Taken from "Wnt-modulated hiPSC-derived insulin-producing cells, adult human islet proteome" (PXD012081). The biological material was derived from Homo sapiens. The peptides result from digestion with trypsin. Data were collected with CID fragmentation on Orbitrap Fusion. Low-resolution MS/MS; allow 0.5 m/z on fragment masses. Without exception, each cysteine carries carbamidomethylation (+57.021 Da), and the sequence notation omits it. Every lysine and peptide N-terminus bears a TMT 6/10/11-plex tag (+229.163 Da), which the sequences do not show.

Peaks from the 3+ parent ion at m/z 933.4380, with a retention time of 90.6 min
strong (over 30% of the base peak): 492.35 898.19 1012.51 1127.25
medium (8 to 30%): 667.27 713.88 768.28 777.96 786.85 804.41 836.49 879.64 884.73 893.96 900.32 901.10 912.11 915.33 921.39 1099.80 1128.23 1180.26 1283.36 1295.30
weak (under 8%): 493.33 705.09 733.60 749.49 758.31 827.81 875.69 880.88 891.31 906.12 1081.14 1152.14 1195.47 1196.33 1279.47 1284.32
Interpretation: YVPGSASM[+15.9949]GTTM[+15.9949]AGVDPFTGNSAYR
How sure: 99%
Calculated monoisotopic mass: 2797.2890 Da
Precursor error: +1.1 ppm
Explained intensity: 53%
Bonds covered: 13 of 24
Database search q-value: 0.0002
Species: Homo sapiens
Peak assignments: 492.35: b2; 493.33: b2 isotope; 667.27: y6; 713.88: b12-H2O 2+; 733.60: b5; 749.49: b13-H2O 2+; 758.31: b13 2+; 768.28: y7; 777.96: b14-H2O 2+; 786.85: b14 2+; 804.41: b6; 836.49: b15 2+; 891.31: b7; 893.96: b16 2+; 915.33: y8; 1012.51: y9; 1127.25: y10; 1128.23: y10 isotope; 1152.14: b21 2+; 1195.47: b22 2+; 1279.47: b11-H2O; 1283.36: y12; 1284.32: y12 isotope